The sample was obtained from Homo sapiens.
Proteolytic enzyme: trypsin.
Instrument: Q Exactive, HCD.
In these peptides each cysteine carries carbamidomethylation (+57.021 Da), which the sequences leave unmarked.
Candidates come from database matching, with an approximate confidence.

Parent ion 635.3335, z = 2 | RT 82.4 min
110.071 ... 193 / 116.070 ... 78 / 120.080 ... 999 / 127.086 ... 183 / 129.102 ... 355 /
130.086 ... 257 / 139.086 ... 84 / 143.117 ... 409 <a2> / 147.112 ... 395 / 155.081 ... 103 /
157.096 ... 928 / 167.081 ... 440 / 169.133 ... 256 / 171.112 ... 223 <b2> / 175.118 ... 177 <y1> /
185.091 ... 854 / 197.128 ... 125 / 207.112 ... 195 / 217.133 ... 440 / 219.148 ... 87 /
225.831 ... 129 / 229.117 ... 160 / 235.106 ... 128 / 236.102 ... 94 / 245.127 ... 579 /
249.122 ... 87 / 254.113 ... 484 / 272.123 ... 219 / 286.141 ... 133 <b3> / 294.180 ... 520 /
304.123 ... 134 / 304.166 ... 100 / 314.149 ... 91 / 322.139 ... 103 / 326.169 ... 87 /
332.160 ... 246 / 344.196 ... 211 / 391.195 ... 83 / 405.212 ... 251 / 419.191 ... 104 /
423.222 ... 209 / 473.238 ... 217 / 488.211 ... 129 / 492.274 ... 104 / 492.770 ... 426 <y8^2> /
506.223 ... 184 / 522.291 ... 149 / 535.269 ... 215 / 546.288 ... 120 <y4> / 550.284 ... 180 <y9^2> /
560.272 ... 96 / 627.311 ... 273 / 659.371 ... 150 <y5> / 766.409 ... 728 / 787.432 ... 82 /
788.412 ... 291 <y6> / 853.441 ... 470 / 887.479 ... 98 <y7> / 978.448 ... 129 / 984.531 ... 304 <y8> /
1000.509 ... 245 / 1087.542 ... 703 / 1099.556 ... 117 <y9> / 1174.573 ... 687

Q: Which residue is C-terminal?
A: R, that is, arginine.

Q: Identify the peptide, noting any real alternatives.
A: GLDPVEILQ[Deamidated]ER
Match confidence: 0.95

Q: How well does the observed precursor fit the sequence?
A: -6.9 ppm, based on a calculated m/z of 635.3379.

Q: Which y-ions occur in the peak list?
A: y1, y4, y5, y6, y7, y8 and y9.

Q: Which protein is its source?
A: SWI/SNF-related matrix-associated actin-dependent regulator of chromatin subfamily A member 2 (SMARCA2, P51531), residues 336 to 346; the same sequence is also encoded elsewhere (other genes: 1).